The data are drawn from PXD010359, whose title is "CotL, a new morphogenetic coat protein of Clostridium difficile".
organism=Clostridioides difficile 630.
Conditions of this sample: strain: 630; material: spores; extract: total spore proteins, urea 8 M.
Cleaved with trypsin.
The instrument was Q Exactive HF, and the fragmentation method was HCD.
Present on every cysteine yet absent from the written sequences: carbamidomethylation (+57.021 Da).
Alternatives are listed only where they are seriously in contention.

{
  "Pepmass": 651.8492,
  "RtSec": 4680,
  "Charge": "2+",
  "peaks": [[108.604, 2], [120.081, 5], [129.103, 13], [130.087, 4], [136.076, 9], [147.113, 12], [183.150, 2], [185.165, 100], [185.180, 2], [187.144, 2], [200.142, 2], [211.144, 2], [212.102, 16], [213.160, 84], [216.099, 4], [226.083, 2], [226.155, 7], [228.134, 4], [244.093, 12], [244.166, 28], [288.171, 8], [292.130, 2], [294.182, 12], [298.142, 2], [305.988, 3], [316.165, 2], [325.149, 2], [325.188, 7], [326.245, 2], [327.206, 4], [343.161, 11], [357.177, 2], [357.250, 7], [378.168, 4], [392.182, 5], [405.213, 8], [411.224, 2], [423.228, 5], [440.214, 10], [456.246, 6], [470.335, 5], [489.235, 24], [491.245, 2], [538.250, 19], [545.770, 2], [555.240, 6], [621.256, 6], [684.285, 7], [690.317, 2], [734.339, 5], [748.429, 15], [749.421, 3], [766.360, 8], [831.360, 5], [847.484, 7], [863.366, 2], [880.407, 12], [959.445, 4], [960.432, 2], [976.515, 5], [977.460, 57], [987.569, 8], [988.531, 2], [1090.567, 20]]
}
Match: LVIPNIDN[Deamidated]EFK [very strong, 99%]
Mods: deamidation on N8
Precursor mass error: -2.2 ppm
Taxon: Clostridioides difficile
Assigned peaks: F immonium = 120.081, y1-18 = 129.103, y1-17 = 130.087, y1 = 147.113, IP-28 internal = 183.150, a2 = 185.165, NI-28 internal = 200.142, IP internal = 211.144, PN internal = 212.102, b2 = 213.160, NI internal = 228.134, y2 = 294.182, IPN internal = 325.188, b3 = 326.245, NID internal = 343.161, y3-18 = 405.213, y3 = 423.228, PNID internal = 440.214, y8^2 = 489.235, y4 = 538.250, y9^2 = 545.770, PNIDN[Deamidated] internal = 555.240, PNIDN[Deamidated]E internal = 684.285, b7-17 = 748.429, y6 = 766.360, y7 = 880.407, y8-18 = 959.445, y8-17 = 960.432, y8 = 977.460